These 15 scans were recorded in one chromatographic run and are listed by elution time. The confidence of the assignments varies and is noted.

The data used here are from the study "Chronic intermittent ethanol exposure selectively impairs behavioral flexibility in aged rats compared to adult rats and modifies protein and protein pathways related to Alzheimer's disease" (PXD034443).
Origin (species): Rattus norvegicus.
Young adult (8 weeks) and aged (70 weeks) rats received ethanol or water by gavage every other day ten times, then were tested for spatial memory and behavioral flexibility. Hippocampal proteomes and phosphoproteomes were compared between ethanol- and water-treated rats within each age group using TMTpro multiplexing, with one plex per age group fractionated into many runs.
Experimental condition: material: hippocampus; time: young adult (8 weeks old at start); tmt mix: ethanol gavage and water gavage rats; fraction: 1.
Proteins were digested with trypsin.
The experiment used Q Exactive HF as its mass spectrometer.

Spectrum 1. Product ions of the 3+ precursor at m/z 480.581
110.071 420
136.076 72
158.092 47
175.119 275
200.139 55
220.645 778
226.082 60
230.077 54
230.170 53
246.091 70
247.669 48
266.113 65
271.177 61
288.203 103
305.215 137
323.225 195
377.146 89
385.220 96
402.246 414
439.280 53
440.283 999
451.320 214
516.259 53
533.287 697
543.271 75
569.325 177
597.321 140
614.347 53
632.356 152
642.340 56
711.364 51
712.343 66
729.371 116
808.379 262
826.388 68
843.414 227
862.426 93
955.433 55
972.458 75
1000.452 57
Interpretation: [+304.2071]-YENN[-17.0265]VMNIR
Reliability: moderate, 75%
Close rivals: none found
Observed mass: 1438.721 Da
Fragment annotation: 136.076 is imm Y, 158.092 is y1-NH3, 175.119 is y1, 246.091 is int. MN, 271.177 is y2-NH3, 288.203 is y2, 305.215 is intact tag, 385.220 is y3-NH3, 402.246 is y3, 440.283 is a1, 516.259 is y4-NH3, 533.287 is y4, 569.325 is a2, 597.321 is b2, 632.356 is y5, 711.364 is b3, 712.343 is y6-NH3, 729.371 is y6, 808.379 is b4, 826.388 is y7-NH3, 843.414 is y7, 955.433 is y8-NH3, 972.458 is y8

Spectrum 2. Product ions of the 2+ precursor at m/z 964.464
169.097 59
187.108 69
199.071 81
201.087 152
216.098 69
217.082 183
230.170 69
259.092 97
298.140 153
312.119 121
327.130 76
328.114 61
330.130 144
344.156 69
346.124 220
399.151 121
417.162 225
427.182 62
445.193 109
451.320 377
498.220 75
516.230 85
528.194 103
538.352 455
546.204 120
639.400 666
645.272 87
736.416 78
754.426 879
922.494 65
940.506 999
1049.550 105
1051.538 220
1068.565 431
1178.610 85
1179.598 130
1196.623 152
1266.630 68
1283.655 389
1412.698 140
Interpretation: VSEEAESQQWDTSK[+304.2071]
Reliability: very strong, 99%
Close rivals: none found
Modified residues: a TMTpro tag on K14; Observed mass: 1926.913 Da; Stretches of unproven order: V1-S2
Fragment annotation: 169.097 is b2-H2O, 187.108 is b2, 199.071 is int. SE-H2O, 201.087 is int. EA, 216.098 is int. SQ, 217.082 is int. SE, 259.092 is int. EE, 298.140 is b3-H2O, 312.119 is int. EEA-H2O, 328.114 is int. SEE-H2O, 330.130 is int. EEA, 344.156 is int. SQQ, 346.124 is int. SEE, 417.162 is int. SEEA, 427.182 is b4-H2O, 445.193 is b4, 451.320 is y1, 498.220 is b5-H2O, 516.230 is b5, 538.352 is y2, 639.400 is y3, 645.272 is b6, 736.416 is y4-H2O, 754.426 is y4, 922.494 is y5-H2O, 940.506 is y5, 1051.538 is y6-NH3, 1068.565 is y6, 1178.610 is y7-H2O, 1179.598 is y7-NH3, 1196.623 is y7, 1266.630 is y8-NH3, 1283.655 is y8, 1412.698 is y9

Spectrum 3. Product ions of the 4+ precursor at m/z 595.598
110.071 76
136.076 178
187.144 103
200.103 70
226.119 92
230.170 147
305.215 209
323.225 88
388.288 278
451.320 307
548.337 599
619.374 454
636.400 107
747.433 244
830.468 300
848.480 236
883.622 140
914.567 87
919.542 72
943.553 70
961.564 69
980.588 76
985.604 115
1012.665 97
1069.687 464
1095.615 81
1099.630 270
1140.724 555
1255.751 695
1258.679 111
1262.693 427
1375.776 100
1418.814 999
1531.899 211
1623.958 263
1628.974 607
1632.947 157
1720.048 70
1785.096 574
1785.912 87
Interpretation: [+304.2071]-KDAQTLYDAGEK[+304.2071]K[+304.2071]
Reliability: strong, 90%
Close rivals: K[+304.2071]DAQTLYDAGEK[+304.2071]K[+304.2071] (very weak, 10%)
The doubt is over which residue is modified.
Modified residues: a TMTpro tag on the N-terminus, a TMTpro tag on K12 and a TMTpro tag on K13; Observed mass: 2378.363 Da; Stretches of unproven order: K1-D2
Fragment annotation, assuming the first: 136.076 is imm Y, 200.103 is int. AQ, 305.215 is intact tag, 451.320 is y1, 548.337 is b2, 619.374 is b3, 747.433 is b4, 830.468 is b5-H2O, 848.480 is b5, 883.622 is y2, 943.553 is b6-H2O, 961.564 is b6, 1012.665 is y3, 1069.687 is y4, 1140.724 is y5, 1255.751 is y6, 1418.814 is y7, 1531.899 is y8, 1632.947 is y9

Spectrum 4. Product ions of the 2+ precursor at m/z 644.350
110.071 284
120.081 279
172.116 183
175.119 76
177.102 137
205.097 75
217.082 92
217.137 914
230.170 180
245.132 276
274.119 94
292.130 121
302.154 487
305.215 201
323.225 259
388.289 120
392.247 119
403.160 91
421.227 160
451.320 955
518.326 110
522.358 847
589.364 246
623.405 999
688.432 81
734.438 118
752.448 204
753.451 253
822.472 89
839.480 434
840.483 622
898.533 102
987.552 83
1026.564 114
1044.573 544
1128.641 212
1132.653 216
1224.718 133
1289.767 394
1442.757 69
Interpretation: MIGFSETAK[+304.2071]
Reliability: very strong, 99%
Close rivals: none found
Modified residues: a TMTpro tag on K9; Observed mass: 1286.685 Da; Stretches of unproven order: M1-I2
Fragment annotation: 120.081 is imm F, 177.102 is int. GF-CO, 205.097 is int. GF, 217.082 is int. SE, 217.137 is a2, 245.132 is b2, 274.119 is int. GFS-H2O, 292.130 is int. GFS, 302.154 is b3, 305.215 is intact tag, 451.320 is y1, 522.358 is y2, 623.405 is y3, 734.438 is y4-H2O, 752.448 is y4, 839.480 is y5

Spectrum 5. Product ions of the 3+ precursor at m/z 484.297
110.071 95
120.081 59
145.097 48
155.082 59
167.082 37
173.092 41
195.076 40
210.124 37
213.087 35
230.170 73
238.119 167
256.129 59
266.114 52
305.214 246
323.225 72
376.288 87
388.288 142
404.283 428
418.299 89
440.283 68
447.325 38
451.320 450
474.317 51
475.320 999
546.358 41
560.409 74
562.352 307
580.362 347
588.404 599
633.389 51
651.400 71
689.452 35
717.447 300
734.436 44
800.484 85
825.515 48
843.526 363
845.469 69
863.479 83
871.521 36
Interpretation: unidentified
Observed mass: 1449.869 Da

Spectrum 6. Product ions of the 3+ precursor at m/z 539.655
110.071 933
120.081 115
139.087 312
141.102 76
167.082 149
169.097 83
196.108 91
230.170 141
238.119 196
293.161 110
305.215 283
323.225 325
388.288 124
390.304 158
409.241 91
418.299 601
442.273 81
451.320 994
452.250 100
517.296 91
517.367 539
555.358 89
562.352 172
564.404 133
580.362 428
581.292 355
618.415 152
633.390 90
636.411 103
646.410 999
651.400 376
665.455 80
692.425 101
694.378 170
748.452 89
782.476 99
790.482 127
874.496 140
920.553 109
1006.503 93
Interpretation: no reliable match
Observed mass: 1615.943 Da

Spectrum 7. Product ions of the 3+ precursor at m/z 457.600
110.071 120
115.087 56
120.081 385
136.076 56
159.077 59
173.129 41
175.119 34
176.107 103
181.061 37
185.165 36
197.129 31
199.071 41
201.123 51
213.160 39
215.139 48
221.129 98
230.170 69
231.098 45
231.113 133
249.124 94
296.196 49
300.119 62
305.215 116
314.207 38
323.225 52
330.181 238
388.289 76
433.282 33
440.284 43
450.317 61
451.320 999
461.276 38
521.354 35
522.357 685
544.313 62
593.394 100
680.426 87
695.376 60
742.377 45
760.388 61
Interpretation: FTVLTESAAK[+304.2071]
Reliability: very strong, 99%
Close rivals: none found
Modified residues: a TMTpro tag on K10; Observed mass: 1369.778 Da; Stretches of unproven order: F1-T2, V3-L4, T5-E6
Fragment annotation: 120.081 is imm F, 159.077 is int. SA, 173.129 is int. TV-CO, 185.165 is int. VL-CO, 197.129 is int. LT-H2O, 201.123 is int. TV, 213.160 is int. VL, 215.139 is int. LT, 221.129 is a2, 231.098 is int. TE, 231.113 is b2-H2O, 249.124 is b2, 296.196 is int. TVL-H2O, 305.215 is intact tag, 314.207 is int. TVL, 330.181 is b3-H2O, 433.282 is a4, 451.320 is y1, 461.276 is b4, 522.357 is y2, 544.313 is b5-H2O, 593.394 is y3, 680.426 is y4, 760.388 is b7-H2O

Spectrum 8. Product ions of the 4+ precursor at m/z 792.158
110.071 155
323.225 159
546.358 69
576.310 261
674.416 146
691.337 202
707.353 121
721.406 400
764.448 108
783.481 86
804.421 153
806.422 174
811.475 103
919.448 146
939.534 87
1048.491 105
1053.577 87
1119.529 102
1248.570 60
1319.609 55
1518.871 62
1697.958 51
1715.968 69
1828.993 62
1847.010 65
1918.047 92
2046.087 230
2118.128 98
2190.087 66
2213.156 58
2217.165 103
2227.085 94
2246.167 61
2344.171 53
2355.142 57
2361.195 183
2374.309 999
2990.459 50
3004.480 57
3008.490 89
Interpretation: [+304.2071]-IVEFHHSHIGQTPAESDFQLLEVAR with an M+1 precursor
Reliability: very weak, 25%
Close rivals: [+304.2071]-IVEFHHSHIGQ[+0.9840]TPAESDFQLLEVAR (very weak, 20%); [+304.2071]-NSYRLSWGTENLDNVALSSSPIHSGR with an M+1 precursor (very weak, 10%); [+304.2071]-IVEFHHSHIGQTPAESDFQ[+0.9840]LLEVAR (very weak, 10%)
Observed mass: 3164.603 Da (M+1 peak)
Fragment annotation, assuming the first: 110.071 is imm H, 811.475 is y7-NH3, 2190.087 is b17, 2355.142 is y21-NH3

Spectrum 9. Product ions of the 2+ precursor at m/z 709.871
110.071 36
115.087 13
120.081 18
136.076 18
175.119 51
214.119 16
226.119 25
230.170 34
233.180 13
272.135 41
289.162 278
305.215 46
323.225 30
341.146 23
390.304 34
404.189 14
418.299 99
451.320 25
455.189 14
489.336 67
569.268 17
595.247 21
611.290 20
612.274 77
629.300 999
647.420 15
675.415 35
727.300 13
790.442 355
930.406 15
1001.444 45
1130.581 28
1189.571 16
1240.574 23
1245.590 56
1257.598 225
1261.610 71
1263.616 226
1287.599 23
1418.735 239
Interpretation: [+304.2071]-LAWDPQDNR
Reliability: very strong, 99%
Close rivals: none found
Modified residues: a TMTpro tag on the N-terminus; Observed mass: 1417.727 Da; Stretches of unproven order: P5-Q6
Fragment annotation: 175.119 is y1, 226.119 is int. PQ, 272.135 is y2-NH3, 289.162 is y2, 305.215 is intact tag, 341.146 is int. DPQ, 390.304 is a1, 404.189 is y3, 418.299 is b1, 455.189 is int. PQDN, 489.336 is b2, 611.290 is y5-H2O, 612.274 is y5-NH3, 629.300 is y5, 647.420 is a3, 675.415 is b3, 727.300 is y6-NH3, 790.442 is b4, 930.406 is y7, 1001.444 is y8, 1130.581 is b7, 1418.735 is precursor

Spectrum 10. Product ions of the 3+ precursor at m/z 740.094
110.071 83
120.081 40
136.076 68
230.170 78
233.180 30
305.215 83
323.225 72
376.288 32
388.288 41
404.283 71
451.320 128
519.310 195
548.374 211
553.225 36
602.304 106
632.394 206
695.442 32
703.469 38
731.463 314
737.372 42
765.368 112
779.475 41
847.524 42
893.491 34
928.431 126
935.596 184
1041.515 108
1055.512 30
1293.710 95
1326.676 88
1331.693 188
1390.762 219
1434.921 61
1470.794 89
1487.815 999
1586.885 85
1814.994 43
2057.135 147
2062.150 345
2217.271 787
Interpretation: [+304.2071]-VDIVPPGGEN[+0.9840]AGSLRK[+304.2071]
Reliability: strong, 95%
Close rivals: none found
Modified residues: a TMTpro tag on the N-terminus, deamidation on N10 and a TMTpro tag on K16; Observed mass: 2217.260 Da; Stretches of unproven order: G7-N10, A11-R15
Fragment annotation: 305.215 is intact tag, 376.288 is a1, 404.283 is b1, 451.320 is y1, 519.310 is b2, 553.225 is int. PPGGEN[+0.9840], 632.394 is b3, 703.469 is a4, 731.463 is b4, 935.596 is y6, 1293.710 is y10, 1390.762 is y11, 1470.794 is y12-NH3, 1487.815 is y12, 1586.885 is y13, 1814.994 is y15

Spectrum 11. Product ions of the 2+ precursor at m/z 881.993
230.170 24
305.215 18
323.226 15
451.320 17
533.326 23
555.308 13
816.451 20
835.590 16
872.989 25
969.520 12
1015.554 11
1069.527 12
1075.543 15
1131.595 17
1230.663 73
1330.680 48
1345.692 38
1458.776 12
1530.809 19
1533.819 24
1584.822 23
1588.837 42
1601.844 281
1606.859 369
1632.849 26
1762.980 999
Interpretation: [+304.2071]-IDVSVEAASGGK[+304.2071] with a sodium ion in place of a proton (+21.982 Da); the site is not settled
Reliability: weak, 40%
Close rivals: none found
Observed mass: 1761.971 Da
Fragment annotation: 305.215 is intact tag, 451.320 is y1, 533.326 is b2, 872.989 is precursor-H2O 2+, 969.520 is b6, 1131.595 is y9, 1230.663 is y10, 1345.692 is y11, 1762.980 is precursor

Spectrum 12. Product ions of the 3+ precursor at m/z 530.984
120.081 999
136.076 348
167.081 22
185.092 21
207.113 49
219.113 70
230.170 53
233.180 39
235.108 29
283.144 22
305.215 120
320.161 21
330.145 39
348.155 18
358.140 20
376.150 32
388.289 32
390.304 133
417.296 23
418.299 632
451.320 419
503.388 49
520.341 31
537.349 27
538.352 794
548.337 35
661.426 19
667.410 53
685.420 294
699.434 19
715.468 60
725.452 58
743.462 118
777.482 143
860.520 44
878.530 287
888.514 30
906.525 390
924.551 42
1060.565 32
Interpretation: [+304.2071]-LIET[-18.0106]YFSK[+304.2071]
Reliability: weak, 60%
Close rivals: [+304.2071]-LIE[-18.0106]TYFSK[+304.2071] (very weak, 30%)
The doubt is over which residue is modified.
Observed mass: 1589.930 Da
Fragment annotation, assuming the first: 120.081 is imm F, 136.076 is imm Y, 207.113 is int. FS-CO, 235.108 is int. FS, 305.215 is intact tag, 358.140 is int. ET[-18.0106]Y-H2O, 376.150 is int. ET[-18.0106]Y, 390.304 is a1, 418.299 is b1, 451.320 is y1, 503.388 is a2, 520.341 is y2-H2O, 538.352 is y2, 667.410 is y3-H2O, 685.420 is y3, 715.468 is a4, 725.452 is b4-H2O, 743.462 is b4, 878.530 is a5, 888.514 is b5-H2O, 906.525 is b5, 1060.565 is y6

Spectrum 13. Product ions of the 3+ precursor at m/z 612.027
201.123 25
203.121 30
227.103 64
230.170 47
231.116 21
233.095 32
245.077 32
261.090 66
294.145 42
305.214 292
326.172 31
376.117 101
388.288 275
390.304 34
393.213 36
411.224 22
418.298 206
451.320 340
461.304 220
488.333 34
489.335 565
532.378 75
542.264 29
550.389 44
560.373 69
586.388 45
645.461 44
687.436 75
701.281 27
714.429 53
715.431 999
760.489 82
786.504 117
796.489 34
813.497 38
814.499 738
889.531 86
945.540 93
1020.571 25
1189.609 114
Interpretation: none found
Observed mass: 1833.059 Da

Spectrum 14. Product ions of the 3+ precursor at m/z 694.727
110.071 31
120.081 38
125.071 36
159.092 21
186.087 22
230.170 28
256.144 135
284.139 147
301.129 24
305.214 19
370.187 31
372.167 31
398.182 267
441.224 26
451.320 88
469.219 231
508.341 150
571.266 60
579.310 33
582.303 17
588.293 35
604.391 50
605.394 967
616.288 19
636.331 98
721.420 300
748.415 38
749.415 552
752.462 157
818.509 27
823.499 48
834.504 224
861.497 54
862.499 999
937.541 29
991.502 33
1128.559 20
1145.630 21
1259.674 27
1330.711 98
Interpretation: [+304.2071]-Q[-17.0265]YGIIPWNAFPGK[+304.2071]
Reliability: moderate, 75%
Close rivals: none found
Observed mass: 2081.159 Da
Fragment annotation: 120.081 is imm F, 159.092 is imm W, 186.087 is int. NA, 256.144 is int. PW-CO, 284.139 is int. PW, 301.129 is int. WN, 305.214 is intact tag, 372.167 is int. WNA, 398.182 is int. PWN, 451.320 is y1, 469.219 is int. PWNA, 508.341 is y2, 579.310 is b2, 605.394 is y3, 616.288 is int. PWNAF, 636.331 is b3, 721.420 is a4, 749.415 is b4, 752.462 is y4, 823.499 is y5, 834.504 is a5, 862.499 is b5, 937.541 is y6, 1145.630 is b7, 1259.674 is b8, 1330.711 is b9

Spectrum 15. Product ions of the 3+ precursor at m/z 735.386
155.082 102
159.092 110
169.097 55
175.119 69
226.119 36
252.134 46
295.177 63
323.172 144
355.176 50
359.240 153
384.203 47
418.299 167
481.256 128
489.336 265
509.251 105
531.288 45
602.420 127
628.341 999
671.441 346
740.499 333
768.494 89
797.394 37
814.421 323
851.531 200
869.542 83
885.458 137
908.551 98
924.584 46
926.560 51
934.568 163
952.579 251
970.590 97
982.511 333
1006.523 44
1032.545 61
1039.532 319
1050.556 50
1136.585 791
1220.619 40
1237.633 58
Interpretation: [+304.2071]-LAIS[+79.9663]PTTPGPAWPGDALR
Reliability: very strong, 98%
Close rivals: none found
Modified residues: a TMTpro tag on the N-terminus and phosphorylation on S4; Observed mass: 2203.136 Da; Stretches of unproven order: S4-T6, G14-D15, A16-L17
Fragment annotation: 155.082 is int. PG, 159.092 is imm W, 169.097 is int. PA, 175.119 is y1, 226.119 is int. GPA, 252.134 is int. PGP, 323.172 is int. PGPA, 355.176 is int. PAW, 359.240 is y3, 418.299 is b1, 489.336 is b2, 509.251 is int. PGPAW, 531.288 is y5, 602.420 is b3, 628.341 is y6, 671.441 is b4-H3PO4, 768.494 is b5-H3PO4, 797.394 is y7-NH3, 814.421 is y7, 869.542 is b6-H3PO4, 885.458 is y8, 970.590 is b7-H3PO4, 982.511 is y9, 1039.532 is y10, 1050.556 is b7-H2O, 1136.585 is y11, 1237.633 is y12